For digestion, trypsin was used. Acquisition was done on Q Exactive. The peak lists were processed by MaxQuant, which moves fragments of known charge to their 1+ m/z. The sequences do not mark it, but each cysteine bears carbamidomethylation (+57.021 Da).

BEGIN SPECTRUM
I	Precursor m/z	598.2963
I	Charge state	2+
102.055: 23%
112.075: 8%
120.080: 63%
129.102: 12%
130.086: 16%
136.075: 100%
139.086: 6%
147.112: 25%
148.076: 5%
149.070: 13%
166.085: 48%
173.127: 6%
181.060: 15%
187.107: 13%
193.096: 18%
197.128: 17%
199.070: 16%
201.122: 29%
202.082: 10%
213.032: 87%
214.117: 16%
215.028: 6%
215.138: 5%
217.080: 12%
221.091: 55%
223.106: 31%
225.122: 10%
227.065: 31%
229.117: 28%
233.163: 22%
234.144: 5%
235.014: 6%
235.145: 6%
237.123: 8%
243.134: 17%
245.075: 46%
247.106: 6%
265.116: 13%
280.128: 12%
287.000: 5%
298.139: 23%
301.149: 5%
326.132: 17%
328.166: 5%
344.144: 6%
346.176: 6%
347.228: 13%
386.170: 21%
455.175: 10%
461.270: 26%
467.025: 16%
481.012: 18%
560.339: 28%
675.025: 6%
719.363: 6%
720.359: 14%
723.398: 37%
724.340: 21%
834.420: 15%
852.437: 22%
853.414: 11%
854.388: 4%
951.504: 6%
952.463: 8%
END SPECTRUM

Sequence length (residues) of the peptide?
A total of 10 residues.

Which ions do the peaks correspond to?
y1 (147.11); y3 (347.23); y4 (461.27); y5 (560.34); y6 (723.40); y7 (852.44); y8 (951.50); b2 (245.08); b3 (344.14); y1-H2O (129.10); y1-NH3 (130.09); b2-H2O (227.07); b3-H2O (326.13); b4-H2O (455.18); a1 (102.06); a2 (217.08); internal VNS (301.15); Y immonium (136.08)

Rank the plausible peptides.
1. EDVEYVNSIK, probability 99%

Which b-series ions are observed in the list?
b2 and b3.

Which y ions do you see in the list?
y1, y3, y4, y5, y6, y7 and y8.